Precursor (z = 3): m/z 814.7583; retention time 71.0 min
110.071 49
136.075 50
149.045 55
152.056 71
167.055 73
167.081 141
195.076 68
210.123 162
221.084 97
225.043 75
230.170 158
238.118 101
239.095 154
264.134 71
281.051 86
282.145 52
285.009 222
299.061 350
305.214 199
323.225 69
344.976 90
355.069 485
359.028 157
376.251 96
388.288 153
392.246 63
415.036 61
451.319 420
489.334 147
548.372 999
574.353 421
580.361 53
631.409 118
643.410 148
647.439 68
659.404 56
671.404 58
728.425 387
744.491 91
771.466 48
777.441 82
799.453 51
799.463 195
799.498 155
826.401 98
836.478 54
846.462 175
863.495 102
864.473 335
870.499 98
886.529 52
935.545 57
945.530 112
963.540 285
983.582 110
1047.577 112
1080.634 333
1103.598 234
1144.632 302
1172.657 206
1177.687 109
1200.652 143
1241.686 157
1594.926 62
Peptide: [+304.2071]-ALSSGGSVAS[+79.9663]PPPSPAM[+15.9949]PK[+304.2071]
Chance of being right: 99%
PTMs: a TMTpro tag on the N-terminus, phosphorylation on S10, oxidation on M17 and a TMTpro tag on K19
Molecular formula: C91[13C]14H175N22[15N]4O35PS
Calculated mass: 2441.2523 Da
Share of listed intensity explained: 50%
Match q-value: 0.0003
From protein: GRB10-interacting GYF protein 1 (Gigyf1, Q99MR1)
Position in protein: 15-33
Taxon: Mus musculus
Measured neutral mass: 2441.253 Da
Order not shown by the fragments: S3-G6, A9-S10, P13-S14, P15-M17
Interpreted peaks:
- internal-PPS-H2O, 264.134
- internal-PPS, 282.145
- cleaved tag, 305.214
- b1, 376.251
- y1, 451.319
- b2, 489.334
- y2, 548.372
- y3-CH4SO, 631.409
- b6, 777.441
- y5-CH4SO, 799.498
- a7, 836.478
- b7-H2O, 846.462
- y5, 863.495
- b7, 864.473
- y6-CH4SO, 886.529
- a8, 935.545
- b8-H2O, 945.530
- b8, 963.540
- y7-CH4SO, 983.582
- y7, 1047.577
- y8-CH4SO, 1080.634
- b10-H3PO4, 1103.598
- y8, 1144.632
- y9-CH4SO, 1177.687
- b11-H3PO4, 1200.652
- y9, 1241.686

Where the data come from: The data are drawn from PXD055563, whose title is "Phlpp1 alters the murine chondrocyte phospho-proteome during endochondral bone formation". The sample is from Mus musculus. The sample: material: chondrocytes; extract: phosphopeptide enriched (Fe-NTA); fraction: 02. The enzyme used for digestion was trypsin. Instrument used: Orbitrap Fusion Lumos.